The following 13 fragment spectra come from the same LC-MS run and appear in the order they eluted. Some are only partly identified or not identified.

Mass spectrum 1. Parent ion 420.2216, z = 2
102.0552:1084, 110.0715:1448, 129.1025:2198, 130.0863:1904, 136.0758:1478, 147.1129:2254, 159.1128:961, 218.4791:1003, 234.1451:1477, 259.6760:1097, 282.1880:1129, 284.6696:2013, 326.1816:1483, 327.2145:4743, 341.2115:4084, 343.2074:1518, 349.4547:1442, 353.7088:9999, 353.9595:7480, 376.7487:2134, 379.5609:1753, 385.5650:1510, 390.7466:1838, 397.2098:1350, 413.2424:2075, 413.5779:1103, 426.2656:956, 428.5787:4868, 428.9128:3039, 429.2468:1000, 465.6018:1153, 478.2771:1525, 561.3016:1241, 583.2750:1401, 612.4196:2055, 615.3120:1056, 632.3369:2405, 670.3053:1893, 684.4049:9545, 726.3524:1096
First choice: LCELYAK 30%; ICELYAK 30%
I/L variants: identical fragment masses.
Peaks accounted for for the first candidate:
- imm. E, 102.0552
- y(1)-H2O, 129.1025
- y(1)-NH3, 130.0863
- imm. Y, 136.0758
- y(1), 147.1129
- y(6), 726.3524

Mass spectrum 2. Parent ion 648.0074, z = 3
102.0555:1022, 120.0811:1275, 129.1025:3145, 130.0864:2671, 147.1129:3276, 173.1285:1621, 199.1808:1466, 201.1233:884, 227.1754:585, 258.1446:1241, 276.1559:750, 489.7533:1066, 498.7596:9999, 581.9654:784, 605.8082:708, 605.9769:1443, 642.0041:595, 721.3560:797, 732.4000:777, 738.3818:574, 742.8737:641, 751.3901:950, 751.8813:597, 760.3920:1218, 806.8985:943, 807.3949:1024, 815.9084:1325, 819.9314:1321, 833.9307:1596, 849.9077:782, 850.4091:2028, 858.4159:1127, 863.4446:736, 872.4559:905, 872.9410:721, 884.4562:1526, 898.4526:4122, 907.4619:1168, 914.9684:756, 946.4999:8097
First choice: ILYARDVDQRSTTFEK 90%
Theoretical neutral mass: 1940.9956 Da | Precursor mass error: +2.5 ppm | Bonds covered: 7 of 15 | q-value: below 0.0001 | Species: Mus musculus | Order not fixed by the main ion series: Y3-D6, V7-D8, Q9-T13
Peaks accounted for:
- imm. E, 102.0555
- imm. F, 120.0811
- y(1)-H2O, 129.1025
- y(1)-NH3, 130.0864
- y(1), 147.1129
- a(2), 199.1808
- b(2), 227.1754
- y(2)-H2O, 258.1446
- y(2), 276.1559
- y(8)-H2O++, 489.7533
- y(8)++, 498.7596
- y(10)++, 605.8082
- precursor-H2O+++, 642.0041
- b(6), 732.4000
- b(13)-H2O++, 751.3901
- b(13)-NH3++, 751.8813
- b(13)++, 760.3920
- b(14)++, 833.9307
- y(14)-NH3++, 849.9077
- y(14)++, 858.4159
- b(15)++, 898.4526
- y(15)++, 914.9684
- b(8), 946.4999

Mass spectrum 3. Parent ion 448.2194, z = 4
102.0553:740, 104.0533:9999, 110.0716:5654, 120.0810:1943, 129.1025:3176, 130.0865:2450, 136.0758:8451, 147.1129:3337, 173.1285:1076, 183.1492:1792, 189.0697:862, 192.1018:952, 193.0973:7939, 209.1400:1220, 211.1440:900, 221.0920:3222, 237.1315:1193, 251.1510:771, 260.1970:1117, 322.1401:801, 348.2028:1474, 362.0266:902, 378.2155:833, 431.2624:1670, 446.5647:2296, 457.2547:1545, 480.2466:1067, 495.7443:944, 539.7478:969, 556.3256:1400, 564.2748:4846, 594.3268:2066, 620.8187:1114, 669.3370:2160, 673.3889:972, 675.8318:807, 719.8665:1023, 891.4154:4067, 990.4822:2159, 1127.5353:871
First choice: MGYTPLHVGCHYGNIK 99%
Theoretical neutral mass: 1788.8440 Da | Precursor mass error: +2.5 ppm | Bonds covered: 11 of 15 | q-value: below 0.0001 | Species: Mus musculus | Order not fixed by the main ion series: M1-G2, G9-H11, G13-N14
Peaks accounted for:
- imm. M, 104.0533
- imm. H, 110.0716
- y(1)-H2O, 129.1025
- y(1)-NH3, 130.0865
- imm. Y, 136.0758
- y(1), 147.1129
- internal PL-CO, 183.1492
- b(2), 189.0697
- internal GY-CO, 193.0973
- internal PL, 211.1440
- internal GY, 221.0920
- internal LH, 251.1510
- y(2), 260.1970
- internal GYT, 322.1401
- internal PLH, 348.2028
- y(4), 431.2624
- y(12)+++, 446.5647
- y(13)+++, 480.2466
- y(9)++, 495.7443
- y(10)++, 564.2748
- y(5), 594.3268
- y(11)++, 620.8187
- y(12)++, 669.3370
- y(13)++, 719.8665
- y(8), 891.4154
- y(9), 990.4822
- y(10), 1127.5353

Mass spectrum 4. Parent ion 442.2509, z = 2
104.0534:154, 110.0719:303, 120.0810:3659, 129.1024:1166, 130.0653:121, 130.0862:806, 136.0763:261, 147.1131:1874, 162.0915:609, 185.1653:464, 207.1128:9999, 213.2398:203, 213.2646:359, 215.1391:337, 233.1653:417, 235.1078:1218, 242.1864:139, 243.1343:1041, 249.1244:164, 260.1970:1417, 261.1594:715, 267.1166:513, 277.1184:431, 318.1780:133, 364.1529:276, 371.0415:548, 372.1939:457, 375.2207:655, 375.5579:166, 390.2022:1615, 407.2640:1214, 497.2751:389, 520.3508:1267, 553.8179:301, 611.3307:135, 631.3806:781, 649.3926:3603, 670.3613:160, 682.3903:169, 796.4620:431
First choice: SFEIFIK 99%
Theoretical neutral mass: 882.4851 Da | Precursor mass error: +2.4 ppm | Bonds covered: 6 of 6 | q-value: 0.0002 | Species: Mus musculus | Order not fixed by the main ion series: none
Peaks accounted for:
- imm. F, 120.0810
- y(1)-H2O, 129.1024
- y(1)-NH3, 130.0862
- y(1), 147.1131
- a(2), 207.1128
- internal EI-CO, 215.1391
- internal IF-CO, 233.1653
- b(2), 235.1078
- y(2)-H2O, 242.1864
- internal EI, 243.1343
- internal FE-CO, 249.1244
- y(2), 260.1970
- internal IF, 261.1594
- internal FE, 277.1184
- b(3), 364.1529
- internal FEI-H2O, 372.1939
- internal FEI, 390.2022
- y(3), 407.2640
- y(4), 520.3508
- y(5)-H2O, 631.3806
- y(5), 649.3926
- y(6), 796.4620

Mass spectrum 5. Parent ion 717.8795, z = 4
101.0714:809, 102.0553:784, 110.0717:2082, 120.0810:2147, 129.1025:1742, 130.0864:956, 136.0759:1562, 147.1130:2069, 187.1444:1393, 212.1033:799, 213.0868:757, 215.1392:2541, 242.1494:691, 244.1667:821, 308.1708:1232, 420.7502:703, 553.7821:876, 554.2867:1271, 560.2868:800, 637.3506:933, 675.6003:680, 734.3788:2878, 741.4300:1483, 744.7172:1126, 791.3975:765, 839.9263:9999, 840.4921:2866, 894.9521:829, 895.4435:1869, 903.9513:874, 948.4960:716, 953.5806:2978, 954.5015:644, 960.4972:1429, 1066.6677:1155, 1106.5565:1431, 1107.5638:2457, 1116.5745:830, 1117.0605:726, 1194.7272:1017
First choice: GLHVMVPDIVQMHIETLEAVHRESK 60%
Peaks accounted for:
- imm. Q, 101.0714
- imm. E, 102.0553
- imm. H, 110.0717
- y(1)-H2O, 129.1025
- y(1)-NH3, 130.0864
- y(1), 147.1130
- b(3), 308.1708
- b(6), 637.3506
- y(19)+++, 744.7172
- y(15)-H2O++, 895.4435
- b(17)-H2O++, 948.4960
- y(19)-H2O++, 1107.5638
- y(19)++, 1116.5745

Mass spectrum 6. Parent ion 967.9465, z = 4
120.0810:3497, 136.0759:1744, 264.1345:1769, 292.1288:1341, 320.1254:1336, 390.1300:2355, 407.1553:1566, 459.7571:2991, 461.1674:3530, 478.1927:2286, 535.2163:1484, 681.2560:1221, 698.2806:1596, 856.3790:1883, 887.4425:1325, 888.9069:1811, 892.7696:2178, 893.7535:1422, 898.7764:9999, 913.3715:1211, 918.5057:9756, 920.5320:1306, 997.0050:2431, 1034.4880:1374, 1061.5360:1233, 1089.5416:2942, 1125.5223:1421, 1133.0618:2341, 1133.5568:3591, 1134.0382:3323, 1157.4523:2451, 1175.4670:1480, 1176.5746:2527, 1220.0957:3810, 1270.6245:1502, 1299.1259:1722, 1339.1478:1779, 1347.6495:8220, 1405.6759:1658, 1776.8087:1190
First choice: QYDAYGSAGFDPGTSSSGQGYWRGGPSVDPEELFRK 90%
Theoretical neutral mass: 3867.7401 Da | Precursor mass error: +4.3 ppm | Bonds covered: 14 of 35 | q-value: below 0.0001 | Species: Mus musculus | Order not fixed by the main ion series: Q1-Y2, Y5-G6, S7-G9, F10-D11, G18-Q19, G20-D29, P30-K36
Peaks accounted for:
- imm. F, 120.0810
- imm. Y, 136.0759
- a(2), 264.1345
- b(2), 292.1288
- internal GFD, 320.1254
- b(3)-NH3, 390.1300
- b(3), 407.1553
- y(7)++, 459.7571
- b(4)-NH3, 461.1674
- b(4), 478.1927
- b(6)-NH3, 681.2560
- b(6), 698.2806
- y(25)+++, 898.7764
- b(9), 913.3715
- y(7), 918.5057
- y(17)++, 997.0050
- y(19)++, 1089.5416
- y(20)++, 1133.0618
- y(20)++ isotope, 1133.5568
- b(11)-H2O, 1157.4523
- b(11), 1175.4670
- y(21)++, 1176.5746
- y(22)++, 1220.0957
- y(23)++, 1270.6245
- y(24)++, 1299.1259
- y(25)-NH3++, 1339.1478
- y(25)++, 1347.6495

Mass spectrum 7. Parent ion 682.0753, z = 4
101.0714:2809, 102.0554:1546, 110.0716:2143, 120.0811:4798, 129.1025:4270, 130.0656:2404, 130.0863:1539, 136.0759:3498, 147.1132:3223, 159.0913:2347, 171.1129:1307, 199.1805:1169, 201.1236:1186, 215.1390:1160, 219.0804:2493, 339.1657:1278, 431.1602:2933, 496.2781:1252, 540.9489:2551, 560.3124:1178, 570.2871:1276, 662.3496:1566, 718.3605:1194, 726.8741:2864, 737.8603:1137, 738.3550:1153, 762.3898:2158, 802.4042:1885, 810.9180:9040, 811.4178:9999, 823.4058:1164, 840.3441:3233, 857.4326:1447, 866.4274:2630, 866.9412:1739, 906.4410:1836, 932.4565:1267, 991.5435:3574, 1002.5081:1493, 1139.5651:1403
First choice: ETAM[Oxidation]INWDQPAEAIHNWIRGNDK 90%
Theoretical neutral mass: 2724.2714 Da | Precursor mass error: +0.2 ppm | Bonds covered: 8 of 22 | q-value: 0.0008 | Species: Mus musculus | Order not fixed by the main ion series: E1-W7, D8-Q9, A13-I14, N16-D22
Peaks accounted for:
- imm. Q, 101.0714
- a(1), 102.0554
- imm. H, 110.0716
- y(1)-H2O, 129.1025
- y(1)-NH3, 130.0863
- y(1), 147.1132
- imm. W, 159.0913
- internal AM[Oxidation], 219.0804
- b(4)-H2O, 431.1602
- y(14)+++, 540.9489
- y(9)++, 570.2871
- y(11)++, 662.3496
- y(12)-NH3++, 718.3605
- y(12)++, 726.8741
- y(13)++, 762.3898
- y(14)-NH3++, 802.4042
- y(14)++, 810.9180
- y(14)++ isotope, 811.4178
- y(15)-NH3++, 866.4274
- y(16)++, 932.4565
- y(8), 1002.5081
- y(9), 1139.5651

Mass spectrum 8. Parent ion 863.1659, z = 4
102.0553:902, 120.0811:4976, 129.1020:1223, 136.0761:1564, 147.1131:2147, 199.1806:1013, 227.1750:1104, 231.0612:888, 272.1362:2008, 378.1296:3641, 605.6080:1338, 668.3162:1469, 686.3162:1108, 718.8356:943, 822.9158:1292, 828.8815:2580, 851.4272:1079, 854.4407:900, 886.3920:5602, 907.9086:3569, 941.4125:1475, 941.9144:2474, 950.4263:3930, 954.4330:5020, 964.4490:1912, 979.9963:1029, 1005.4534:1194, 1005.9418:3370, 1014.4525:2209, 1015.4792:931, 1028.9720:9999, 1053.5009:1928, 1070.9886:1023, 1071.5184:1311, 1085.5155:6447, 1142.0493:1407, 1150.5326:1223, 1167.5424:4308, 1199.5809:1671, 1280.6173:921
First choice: RDPHLACVAYERGQCDLELINVCNENSLFK 90%
Theoretical neutral mass: 3448.6326 Da | Precursor mass error: +0.5 ppm | Bonds covered: 10 of 29 | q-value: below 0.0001 | Order not fixed by the main ion series: R1-D2, P3-D16, N24-F29
Peaks accounted for:
- imm. E, 102.0553
- imm. F, 120.0811
- y(1)-H2O, 129.1020
- imm. Y, 136.0761
- y(1), 147.1131
- internal LI-CO, 199.1806
- internal LI, 227.1750
- b(2), 272.1362
- b(16)+++, 605.6080
- b(18)+++, 686.3162
- y(7), 851.4272
- b(16)++, 907.9086
- y(8), 954.4330
- b(17)++, 964.4490
- b(18)++, 1028.9720
- y(9), 1053.5009
- b(19)++, 1085.5155
- b(20)++, 1142.0493
- y(10)-NH3, 1150.5326
- y(10), 1167.5424

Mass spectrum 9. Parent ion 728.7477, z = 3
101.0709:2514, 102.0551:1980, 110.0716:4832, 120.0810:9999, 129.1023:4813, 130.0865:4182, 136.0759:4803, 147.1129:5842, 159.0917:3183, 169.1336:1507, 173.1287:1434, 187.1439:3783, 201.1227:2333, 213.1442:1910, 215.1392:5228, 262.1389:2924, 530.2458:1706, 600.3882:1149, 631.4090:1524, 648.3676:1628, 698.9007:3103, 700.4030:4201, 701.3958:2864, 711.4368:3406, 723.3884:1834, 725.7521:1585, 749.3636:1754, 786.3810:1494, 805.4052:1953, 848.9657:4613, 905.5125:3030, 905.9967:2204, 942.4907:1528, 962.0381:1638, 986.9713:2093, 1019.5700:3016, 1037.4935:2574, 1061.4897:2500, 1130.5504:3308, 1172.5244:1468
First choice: RARVLLASVEEATWNLLDK 90%
Theoretical neutral mass: 2183.2063 Da | Precursor mass error: +6.9 ppm | Bonds covered: 6 of 18 | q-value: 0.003 | Species: Mus musculus | Order not fixed by the main ion series: R1-A12, W14-N15
Peaks accounted for:
- imm. E, 102.0551
- y(1)-H2O, 129.1023
- y(1)-NH3, 130.0865
- y(1), 147.1129
- imm. W, 159.0917
- y(2), 262.1389
- b(12)++, 648.3676
- b(13)++, 698.9007
- b(15)++, 848.9657
- b(16)++, 905.5125
- y(8)-H2O, 942.4907
- b(17)++, 962.0381
- b(18)++, 1019.5700

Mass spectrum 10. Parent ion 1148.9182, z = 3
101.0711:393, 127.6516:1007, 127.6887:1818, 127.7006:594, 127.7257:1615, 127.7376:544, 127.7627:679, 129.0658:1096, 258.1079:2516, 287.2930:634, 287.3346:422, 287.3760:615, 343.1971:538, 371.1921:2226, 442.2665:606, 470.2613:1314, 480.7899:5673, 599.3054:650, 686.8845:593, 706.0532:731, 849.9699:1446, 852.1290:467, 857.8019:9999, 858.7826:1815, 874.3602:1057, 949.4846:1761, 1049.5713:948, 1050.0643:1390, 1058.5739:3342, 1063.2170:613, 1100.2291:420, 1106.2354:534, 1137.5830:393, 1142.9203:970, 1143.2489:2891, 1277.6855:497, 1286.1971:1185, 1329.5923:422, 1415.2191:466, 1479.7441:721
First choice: GAELVEGCDGILGDNFRPTQPLSDRVIRAAFQ 90%
Theoretical neutral mass: 3443.7256 Da | Precursor mass error: +2.1 ppm | Bonds covered: 10 of 31 | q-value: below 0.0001 | Species: Mus musculus | Order not fixed by the main ion series: G1-A2, G7-D9, G10-D14, N15-R17, P18-Q20, P21-D24, R25-Q32
Peaks accounted for:
- a(2), 101.0711
- b(2), 129.0658
- b(3), 258.1079
- a(4), 343.1971
- b(4), 371.1921
- a(5), 442.2665
- b(5), 470.2613
- y(8)++, 480.7899
- b(6), 599.3054
- y(12)++, 686.8845
- y(15)++, 849.9699
- b(9), 874.3602
- y(18)-H2O++, 1049.5713
- y(18)-NH3++, 1050.0643
- y(18)++, 1058.5739
- y(29)+++, 1063.2170
- y(30)+++, 1106.2354
- precursor-H2O+++, 1142.9203
- precursor-NH3+++, 1143.2489
- y(23)-NH3++, 1277.6855
- y(23)++, 1286.1971
- b(14), 1329.5923
- y(26)-NH3++, 1415.2191

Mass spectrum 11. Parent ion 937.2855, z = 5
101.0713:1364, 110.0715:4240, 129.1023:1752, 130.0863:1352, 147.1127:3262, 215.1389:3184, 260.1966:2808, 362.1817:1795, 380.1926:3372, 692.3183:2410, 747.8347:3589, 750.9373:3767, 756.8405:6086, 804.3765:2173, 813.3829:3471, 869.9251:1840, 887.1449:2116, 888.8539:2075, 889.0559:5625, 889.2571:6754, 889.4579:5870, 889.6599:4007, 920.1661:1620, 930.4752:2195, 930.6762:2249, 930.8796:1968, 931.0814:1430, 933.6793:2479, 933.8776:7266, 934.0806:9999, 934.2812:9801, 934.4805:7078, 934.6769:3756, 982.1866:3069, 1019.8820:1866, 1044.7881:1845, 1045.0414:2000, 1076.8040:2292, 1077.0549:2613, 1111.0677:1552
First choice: EIHQFNRDVEDEILWVGERMPLATSTDHGHNLQTVQLLIK 90%
Theoretical neutral mass: 4681.3711 Da | Precursor mass error: +4.3 ppm | Bonds covered: 11 of 39 | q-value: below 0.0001 | Species: Mus musculus | Order not fixed by the main ion series: E1-I2, Q4-D11, G17-D27, H28-L38
Peaks accounted for:
- imm. Q, 101.0713
- imm. H, 110.0715
- y(1)-H2O, 129.1023
- y(1)-NH3, 130.0863
- y(1), 147.1127
- a(2), 215.1389
- y(2), 260.1966
- b(3)-H2O, 362.1817
- b(3), 380.1926
- b(11)++, 692.3183
- b(12)-H2O++, 747.8347
- y(13)++, 750.9373
- b(12)++, 756.8405
- b(13)-H2O++, 804.3765
- b(13)++, 813.3829
- b(14)++, 869.9251
- y(24)+++, 887.1449
- y(38)^5, 888.8539
- y(38)^5 isotope, 889.0559
- y(38)^5 2nd isotope, 889.2571
- y(38)^5 3rd isotope, 889.4579
- y(25)+++, 920.1661
- precursor-H2O^5, 933.6793
- precursor-NH3^5, 933.8776
- precursor-NH3^5 isotope, 934.0806
- precursor-NH3^5 2nd isotope, 934.2812
- precursor-NH3^5 3rd isotope, 934.4805
- y(26)+++, 982.1866
- y(27)+++, 1019.8820

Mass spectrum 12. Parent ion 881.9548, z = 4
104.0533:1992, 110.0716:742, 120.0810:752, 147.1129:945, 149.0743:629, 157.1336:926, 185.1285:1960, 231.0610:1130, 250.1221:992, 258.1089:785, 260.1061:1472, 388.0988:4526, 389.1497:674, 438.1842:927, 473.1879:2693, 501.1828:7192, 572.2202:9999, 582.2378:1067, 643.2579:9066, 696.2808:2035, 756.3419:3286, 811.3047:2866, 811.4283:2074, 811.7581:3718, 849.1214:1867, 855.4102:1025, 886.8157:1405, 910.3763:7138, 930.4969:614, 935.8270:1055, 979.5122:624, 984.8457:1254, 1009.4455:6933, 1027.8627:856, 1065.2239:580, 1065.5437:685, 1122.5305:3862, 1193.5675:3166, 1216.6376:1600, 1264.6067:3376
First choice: LAMQEFM[Oxidation]ILPVGASSFREAMRIGAEVYHNLK 45%; LAM[Oxidation]QEFMILPVGASSFREAMRIGAEVYHNLK 40%
Too few site-determining ions to place the modification firmly.
Peaks accounted for for the first candidate:
- imm. M, 104.0533
- imm. H, 110.0716
- imm. F, 120.0810
- y(1), 147.1129
- a(2), 157.1336
- b(2), 185.1285
- y(22)+++, 811.4283
- y(22)+++ isotope, 811.7581
- y(23)+++, 849.1214
- y(24)+++, 886.8157
- y(25)+++, 935.8270
- y(26)+++, 984.8457
- y(27)+++, 1027.8627
- y(22)++, 1216.6376

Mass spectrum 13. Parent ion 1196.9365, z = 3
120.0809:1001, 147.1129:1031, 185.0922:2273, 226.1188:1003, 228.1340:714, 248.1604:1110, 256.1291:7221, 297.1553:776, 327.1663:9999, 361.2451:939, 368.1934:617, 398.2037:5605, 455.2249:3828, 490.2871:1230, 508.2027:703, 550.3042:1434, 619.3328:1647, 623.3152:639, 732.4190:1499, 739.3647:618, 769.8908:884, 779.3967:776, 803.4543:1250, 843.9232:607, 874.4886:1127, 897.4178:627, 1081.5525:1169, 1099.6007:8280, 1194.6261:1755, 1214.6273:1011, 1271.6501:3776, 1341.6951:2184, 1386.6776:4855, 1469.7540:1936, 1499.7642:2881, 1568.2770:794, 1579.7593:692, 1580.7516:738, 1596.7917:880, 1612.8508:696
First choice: [Acetyl]-AAAAAGPASSQRLFQSFSDALIDGDPQAALEELTK 99%
Theoretical neutral mass: 3587.7744 Da | Precursor mass error: +3.7 ppm | Bonds covered: 23 of 34 | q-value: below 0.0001 | Species: Mus musculus | Order not fixed by the main ion series: A1-A2, P7-A8, S9-L13, S16-A20, P26-Q27
Peaks accounted for:
- imm. F, 120.0809
- y(1), 147.1129
- b(2), 185.0922
- internal PQ, 226.1188
- a(3), 228.1340
- y(2), 248.1604
- b(3), 256.1291
- internal PQA, 297.1553
- b(4), 327.1663
- y(3), 361.2451
- internal PQAA, 368.1934
- b(5), 398.2037
- b(6), 455.2249
- y(4), 490.2871
- y(10)++, 550.3042
- y(5), 619.3328
- b(8), 623.3152
- y(6), 732.4190
- b(16)-H2O++, 769.8908
- y(7), 803.4543
- b(17)-NH3++, 843.9232
- y(8), 874.4886
- y(10), 1099.6007
- b(13), 1194.6261
- y(11), 1214.6273
- y(12), 1271.6501
- b(14), 1341.6951
- y(13), 1386.6776
- b(15), 1469.7540
- y(14), 1499.7642
- y(15), 1612.8508

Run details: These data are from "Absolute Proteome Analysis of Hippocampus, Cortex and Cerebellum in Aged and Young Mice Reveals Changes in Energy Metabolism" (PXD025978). The specimen is from Mus musculus. Experimental condition: strain: C57BL/10J; extract: SDS lysate, MED FASP LysC and trypsin digest. Proteins were digested with trypsin. Peptides were fragmented with HCD and the spectra were recorded on Q Exactive HF.